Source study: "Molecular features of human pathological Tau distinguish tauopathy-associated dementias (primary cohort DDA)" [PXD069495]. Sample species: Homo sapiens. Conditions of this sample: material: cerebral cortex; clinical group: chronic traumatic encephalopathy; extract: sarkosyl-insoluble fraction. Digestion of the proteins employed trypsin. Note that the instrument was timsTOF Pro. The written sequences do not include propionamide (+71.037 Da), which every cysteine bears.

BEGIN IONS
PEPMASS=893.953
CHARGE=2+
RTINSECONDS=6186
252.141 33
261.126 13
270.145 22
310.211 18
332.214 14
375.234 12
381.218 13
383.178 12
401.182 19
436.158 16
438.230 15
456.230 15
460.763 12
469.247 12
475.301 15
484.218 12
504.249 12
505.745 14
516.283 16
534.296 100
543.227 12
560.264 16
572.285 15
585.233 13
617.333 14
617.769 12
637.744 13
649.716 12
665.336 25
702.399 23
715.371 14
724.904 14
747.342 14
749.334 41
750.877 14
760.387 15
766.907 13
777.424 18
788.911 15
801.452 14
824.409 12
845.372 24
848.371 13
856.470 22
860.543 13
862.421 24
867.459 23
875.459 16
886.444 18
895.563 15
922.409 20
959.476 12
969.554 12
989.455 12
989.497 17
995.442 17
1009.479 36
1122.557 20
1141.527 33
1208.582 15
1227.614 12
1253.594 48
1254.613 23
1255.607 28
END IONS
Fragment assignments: [(534.296, "y5"), (665.336, "y6"), (749.334, "b6"), (862.421, "b7"), (1009.479, "b8"), (1122.557, "b9"), (1253.594, "b10"), (516.283, "y5-H2O"), (845.372, "b7-NH3"), (270.145, "PAT internal"), (504.249, "NEIF internal")]
Rank 1: FIACNEIFLMPATVF (prob. 0.85)
Elemental formula: C85H127N17O21S2 | Theoretical neutral mass: 1785.8834 Da | Protein match: Transmembrane protein 33 (TMEM33, P57088) | Location: 159-173 | Observed mass: 1785.891 Da